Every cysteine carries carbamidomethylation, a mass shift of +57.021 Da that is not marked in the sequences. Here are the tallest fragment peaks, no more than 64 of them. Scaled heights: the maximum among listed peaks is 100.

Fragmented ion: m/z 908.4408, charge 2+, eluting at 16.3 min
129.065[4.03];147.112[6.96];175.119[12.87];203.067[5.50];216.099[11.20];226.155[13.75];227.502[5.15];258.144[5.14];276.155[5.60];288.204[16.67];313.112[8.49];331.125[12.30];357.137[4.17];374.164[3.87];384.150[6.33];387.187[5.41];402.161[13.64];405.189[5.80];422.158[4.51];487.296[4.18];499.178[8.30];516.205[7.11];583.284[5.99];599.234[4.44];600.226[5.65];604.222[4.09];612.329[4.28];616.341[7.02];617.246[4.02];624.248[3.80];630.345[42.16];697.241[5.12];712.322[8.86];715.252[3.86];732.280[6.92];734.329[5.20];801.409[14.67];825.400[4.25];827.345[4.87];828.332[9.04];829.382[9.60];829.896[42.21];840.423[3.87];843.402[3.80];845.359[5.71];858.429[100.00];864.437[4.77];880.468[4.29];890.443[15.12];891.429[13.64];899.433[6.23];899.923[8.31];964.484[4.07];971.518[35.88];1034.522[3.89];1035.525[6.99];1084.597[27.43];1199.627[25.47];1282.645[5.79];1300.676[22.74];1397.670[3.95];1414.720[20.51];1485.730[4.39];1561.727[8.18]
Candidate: GASDANTDLIGGNPKEEK
Confidence in the match: very strong, 99%
PTMs: none | Monoisotopic mass: 1814.8646 Da | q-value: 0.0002 | Protein: Monocarboxylate transporter 1 (SLC16A1, Q3MHW6) | Protein positions: 225-242 | Measured neutral mass: 1814.867 Da
Fragment assignments:
| m/z | ion |
|---|---|
| 129.065 | b2 |
| 147.112 | y1 |
| 203.067 | internal SD |
| 216.099 | b3 |
| 226.155 | internal PK |
| 258.144 | y2-H2O |
| 276.155 | y2 |
| 313.112 | b4-H2O |
| 331.125 | b4 |
| 374.164 | a5 |
| 384.150 | b5-H2O |
| 387.187 | y3-H2O |
| 402.161 | b5 |
| 499.178 | b6-NH3 |
| 516.205 | b6 |
| 599.234 | b7-H2O |
| 600.226 | b7-NH3 |
| 612.329 | y5-H2O |
| 617.246 | b7 |
| 630.345 | y5 |
| 715.252 | b8-NH3 |
| 732.280 | b8 |
| 801.409 | y7 |
| 827.345 | b9-H2O |
| 828.332 | b9-NH3 |
| 840.423 | y8-H2O |
| 845.359 | b9 |
| 858.429 | y8 |
| 899.433 | parent-H2O^2 |
| 899.923 | parent-NH3^2 |
| 971.518 | y9 |
| 1084.597 | y10 |
| 1199.627 | y11 |
| 1300.676 | y12 |
| 1414.720 | y13 |

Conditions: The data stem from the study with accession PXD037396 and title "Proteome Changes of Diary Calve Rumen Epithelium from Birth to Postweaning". The origin of the sample is Bos taurus. The sample: strain: Holstein; material: rumen epithelium. Protein digestion was performed with trypsin. These are HCD spectra acquired on Q Exactive HF.